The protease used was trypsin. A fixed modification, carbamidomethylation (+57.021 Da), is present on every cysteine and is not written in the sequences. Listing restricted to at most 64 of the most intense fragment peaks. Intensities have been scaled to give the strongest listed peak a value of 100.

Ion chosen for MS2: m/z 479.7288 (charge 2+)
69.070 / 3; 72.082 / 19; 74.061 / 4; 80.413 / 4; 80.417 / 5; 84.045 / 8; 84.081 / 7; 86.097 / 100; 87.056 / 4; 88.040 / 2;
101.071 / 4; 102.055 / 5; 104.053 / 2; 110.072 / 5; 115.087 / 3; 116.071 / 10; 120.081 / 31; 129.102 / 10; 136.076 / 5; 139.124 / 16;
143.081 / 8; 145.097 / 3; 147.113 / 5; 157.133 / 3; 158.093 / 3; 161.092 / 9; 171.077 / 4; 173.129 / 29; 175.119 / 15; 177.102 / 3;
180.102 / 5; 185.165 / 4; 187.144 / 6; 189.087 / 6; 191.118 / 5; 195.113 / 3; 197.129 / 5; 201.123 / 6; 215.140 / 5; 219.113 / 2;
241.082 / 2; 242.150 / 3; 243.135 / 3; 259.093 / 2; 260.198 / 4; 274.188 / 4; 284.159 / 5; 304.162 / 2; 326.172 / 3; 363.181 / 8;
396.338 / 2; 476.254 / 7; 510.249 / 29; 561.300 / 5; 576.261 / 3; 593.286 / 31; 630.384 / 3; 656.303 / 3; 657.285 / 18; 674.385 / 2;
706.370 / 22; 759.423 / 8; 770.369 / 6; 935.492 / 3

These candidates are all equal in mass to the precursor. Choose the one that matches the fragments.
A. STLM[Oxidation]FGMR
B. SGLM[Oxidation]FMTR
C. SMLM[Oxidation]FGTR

Option A. Match counts for b and y ions: 6 for A, 1 for B and 1 for C.

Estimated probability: 99%
Peak assignments: y1 = 175.119; y3 = 363.181; y4 = 510.249; y5 = 657.285; y6 = 770.369; b2 = 189.087; y1-NH3 = 158.093; y5-CH4SO = 593.286; y6-CH4SO = 706.370; b2-H2O = 171.077; b3-H2O = 284.159; a2 = 161.092; int TL-CO = 187.144; int TL-H2O = 197.129; int TL = 215.140; immonium T = 74.061; immonium L/I = 86.097; immonium M = 104.053; immonium F = 120.081